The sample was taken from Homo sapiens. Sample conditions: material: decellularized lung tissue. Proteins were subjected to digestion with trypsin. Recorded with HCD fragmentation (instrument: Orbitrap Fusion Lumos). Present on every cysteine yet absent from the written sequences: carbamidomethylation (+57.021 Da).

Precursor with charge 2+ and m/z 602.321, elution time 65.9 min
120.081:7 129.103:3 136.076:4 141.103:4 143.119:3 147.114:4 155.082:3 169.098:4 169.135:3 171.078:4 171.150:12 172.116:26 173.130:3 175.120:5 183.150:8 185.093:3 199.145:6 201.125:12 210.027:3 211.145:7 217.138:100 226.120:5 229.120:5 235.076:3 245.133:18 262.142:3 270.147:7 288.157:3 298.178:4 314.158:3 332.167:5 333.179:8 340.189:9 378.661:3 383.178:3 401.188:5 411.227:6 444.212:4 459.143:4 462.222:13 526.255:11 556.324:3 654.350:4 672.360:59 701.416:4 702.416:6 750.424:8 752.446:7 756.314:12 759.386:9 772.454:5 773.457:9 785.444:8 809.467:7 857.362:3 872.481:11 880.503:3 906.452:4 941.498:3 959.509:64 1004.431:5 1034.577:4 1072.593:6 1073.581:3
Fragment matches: 147.11 y1+, 262.14 y2+, 333.18 y3+, 462.22 y4+, 288.16 y5++, 672.36 y6+, 785.44 y7+, 872.48 y8+, 959.51 y9+, 1072.59 y10+, 245.13 b2+, 332.17 b3+, 129.10 y1-H2O+, 444.21 y4-H2O+, 654.35 y6-H2O+, 941.50 y9-H2O+, 314.16 b3-H2O+, 401.19 b4-H2O+, 217.14 a2+, 173.13 internal IS-CO, 183.15 internal LP-CO, 201.13 internal IS, 211.15 internal LP, 298.18 internal SLP, 340.19 internal PIE, 411.23 internal PIEA, 526.26 internal PIEAD
Call: MISSLPIEADK
Confidence in the match: secure
Alternative assignments: none close
Modifications: none | Monoisotopic mass: 1202.6217 Da | Intensity explained: 64% | Backbone bonds with an ion: 10 of 10 | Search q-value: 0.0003 | Species: Homo sapiens | Precursor neutral mass: 1202.627 Da | Order taken from the database: none